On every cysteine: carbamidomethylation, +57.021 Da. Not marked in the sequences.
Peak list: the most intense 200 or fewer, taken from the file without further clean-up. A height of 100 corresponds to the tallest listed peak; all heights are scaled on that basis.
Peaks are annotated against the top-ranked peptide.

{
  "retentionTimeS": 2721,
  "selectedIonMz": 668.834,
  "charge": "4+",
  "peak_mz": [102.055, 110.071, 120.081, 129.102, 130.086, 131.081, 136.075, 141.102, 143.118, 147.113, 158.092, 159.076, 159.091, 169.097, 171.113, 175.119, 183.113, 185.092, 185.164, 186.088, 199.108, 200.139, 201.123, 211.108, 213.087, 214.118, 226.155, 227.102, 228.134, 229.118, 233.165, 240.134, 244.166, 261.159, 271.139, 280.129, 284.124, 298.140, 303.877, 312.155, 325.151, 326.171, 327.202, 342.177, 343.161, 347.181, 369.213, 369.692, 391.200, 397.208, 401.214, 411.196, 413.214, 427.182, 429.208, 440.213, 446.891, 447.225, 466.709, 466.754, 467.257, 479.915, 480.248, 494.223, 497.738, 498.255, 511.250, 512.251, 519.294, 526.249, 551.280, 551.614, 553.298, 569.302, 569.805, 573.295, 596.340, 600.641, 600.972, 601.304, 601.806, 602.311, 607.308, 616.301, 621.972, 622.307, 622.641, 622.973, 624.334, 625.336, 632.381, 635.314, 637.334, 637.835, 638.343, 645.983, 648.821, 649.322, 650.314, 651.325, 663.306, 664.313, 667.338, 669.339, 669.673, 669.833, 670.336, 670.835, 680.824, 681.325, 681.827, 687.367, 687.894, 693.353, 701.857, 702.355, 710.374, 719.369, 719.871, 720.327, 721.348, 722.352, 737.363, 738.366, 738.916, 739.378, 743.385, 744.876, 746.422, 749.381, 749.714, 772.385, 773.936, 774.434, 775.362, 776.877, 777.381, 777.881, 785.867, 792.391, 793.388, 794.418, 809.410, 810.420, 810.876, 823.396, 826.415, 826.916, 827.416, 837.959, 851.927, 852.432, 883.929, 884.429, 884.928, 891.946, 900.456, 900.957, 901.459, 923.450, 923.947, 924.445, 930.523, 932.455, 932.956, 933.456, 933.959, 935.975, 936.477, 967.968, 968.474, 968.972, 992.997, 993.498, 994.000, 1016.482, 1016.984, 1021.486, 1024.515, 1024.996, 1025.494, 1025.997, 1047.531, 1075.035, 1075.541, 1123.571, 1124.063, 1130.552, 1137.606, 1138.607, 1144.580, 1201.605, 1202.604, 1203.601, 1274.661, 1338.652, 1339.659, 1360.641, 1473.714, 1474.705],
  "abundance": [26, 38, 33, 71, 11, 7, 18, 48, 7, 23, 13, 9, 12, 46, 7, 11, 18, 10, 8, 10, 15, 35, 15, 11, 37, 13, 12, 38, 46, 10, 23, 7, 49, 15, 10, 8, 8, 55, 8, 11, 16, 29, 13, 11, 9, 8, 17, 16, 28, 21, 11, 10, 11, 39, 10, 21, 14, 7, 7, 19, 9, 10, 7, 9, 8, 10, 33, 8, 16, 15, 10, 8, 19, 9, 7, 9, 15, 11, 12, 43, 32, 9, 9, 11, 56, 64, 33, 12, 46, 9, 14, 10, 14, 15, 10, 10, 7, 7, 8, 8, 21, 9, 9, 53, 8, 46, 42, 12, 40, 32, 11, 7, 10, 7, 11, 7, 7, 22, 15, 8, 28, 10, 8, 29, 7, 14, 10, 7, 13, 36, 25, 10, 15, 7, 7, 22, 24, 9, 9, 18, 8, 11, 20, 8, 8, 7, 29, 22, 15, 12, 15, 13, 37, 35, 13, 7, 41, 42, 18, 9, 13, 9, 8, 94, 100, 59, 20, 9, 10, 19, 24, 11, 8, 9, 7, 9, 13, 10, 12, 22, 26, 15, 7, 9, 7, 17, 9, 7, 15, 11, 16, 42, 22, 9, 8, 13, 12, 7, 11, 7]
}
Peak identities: 147.113 = y1; 244.166 = y2; 391.200 = y3; 519.294 = y4; 632.381 = y5; 746.422 = y6; 466.754 = y7++; 1047.531 = y8; 1144.580 = y9; 1201.605 = y10; 601.304 = y10++; 1338.652 = y11; 446.891 = y11+++; 719.369 = y12++; 479.915 = y12+++; 776.877 = y13++; 826.415 = y14++; 551.280 = y14+++; 883.929 = y15++; 932.455 = y16++; 621.972 = y16+++; 967.968 = y17++; 1024.996 = y18++; 792.391 = y21+++; 169.097 = b2; 298.140 = b3; 397.208 = b4; 511.250 = b5; 624.334 = b6; 809.410 = b8; 1021.486 = b10; 129.102 = y1-H2O; 130.086 = y1-NH3; 226.155 = y2-H2O; 327.202 = y3-CH4SO; 1137.606 = y10-CH4SO; 569.302 = y10-CH4SO++; 1274.661 = y11-CH4SO; 687.367 = y12-CH4SO++; 794.418 = y14-CH4SO++; 851.927 = y15-CH4SO++; 900.456 = y16-CH4SO++; 923.450 = y16-H2O++; 923.947 = y16-NH3++; 935.975 = y17-CH4SO++; 992.997 = y18-CH4SO++; 1016.482 = y18-NH3++; 280.129 = b3-H2O; 494.223 = b5-NH3; 607.308 = b6-NH3; 141.102 = a2; 369.213 = a4; 596.340 = a6; 993.498 = a10; 158.092 = internal NA-CO; 185.092 = internal PD-CO; 186.088 = internal NA; 199.108 = internal PE-CO; 200.139 = internal NL-CO; 201.123 = internal EV-CO; 211.108 = internal EV-H2O; 213.087 = internal PD; 214.118 = internal VN; 227.102 = internal PE; 228.134 = internal NL; 229.118 = internal EV; 284.124 = internal APD; 312.155 = internal PDV; 325.151 = internal EVN-H2O; 326.171 = internal PEV; 342.177 = internal NLN; 343.161 = internal EVN; 413.214 = internal NLNA; 427.182 = internal PDVD; 440.213 = internal PEVN; 526.249 = internal PDVDV; 553.298 = internal PEVNL; 663.306 = internal PDVDVH; 667.338 = internal PEVNLN; 102.055 = imm E; 110.071 = imm H; 159.091 = imm W; 447.225 = y11+++ 13C; 467.257 = y7++ 13C; 480.248 = y12+++ 13C; 512.251 = b5 13C; 551.614 = y14+++ 13C; 569.805 = y10-CH4SO++ 13C; 601.806 = y10++ 13C; 602.311 = y10++ 13C2; 622.307 = y16+++ 13C; 622.641 = y16+++ 13C2; 622.973 = y16+++ 13C3; 625.336 = b6 13C; 664.313 = internal PDVDVH 13C; 719.871 = y12++ 13C; 777.381 = y13++ 13C; 777.881 = y13++ 13C2; 810.420 = b8 13C; 826.916 = y14++ 13C; 827.416 = y14++ 13C2; 852.432 = y15-CH4SO++ 13C; 884.429 = y15++ 13C; 884.928 = y15++ 13C2; 900.957 = y16-CH4SO++ 13C; 901.459 = y16-CH4SO++ 13C2; 924.445 = y16-NH3++ 13C; 932.956 = y16++ 13C; 933.456 = y16++ 13C2; 933.959 = y16++ 13C3; 936.477 = y17-CH4SO++ 13C; 968.474 = y17++ 13C; 968.972 = y17++ 13C2; 1016.984 = y18-NH3++ 13C; 1025.494 = y18++ 13C; 1025.997 = y18++ 13C2; 1138.607 = y10-CH4SO 13C; 1202.604 = y10 13C; 1203.601 = y10 13C2; 1339.659 = y11 13C
Best candidate: APEVNLNAPDVDVHGPDWNLKM[+15.9949]PK
Confidence: 0.95
Mods: oxidation on M22; Elemental formula: C118H182N32O37S; Theoretical neutral mass: 2671.3064 Da; Backbone bonds with an ion: 22 of 23; Protein match: Neuroblast differentiation-associated protein AHNAK (AHNAK, Q09666)

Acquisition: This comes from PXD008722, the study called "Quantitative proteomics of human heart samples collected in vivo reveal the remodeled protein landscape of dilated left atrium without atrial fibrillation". Species: Homo sapiens. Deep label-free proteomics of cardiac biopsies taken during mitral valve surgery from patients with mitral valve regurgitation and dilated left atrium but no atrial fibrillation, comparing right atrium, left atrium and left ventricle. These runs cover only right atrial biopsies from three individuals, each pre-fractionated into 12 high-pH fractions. Recorded for this sample: material: right atrium biopsy; clinical group: mitral valve regurgitation; fraction: 2. The protease used was trypsin. Measured on Q Exactive (HCD).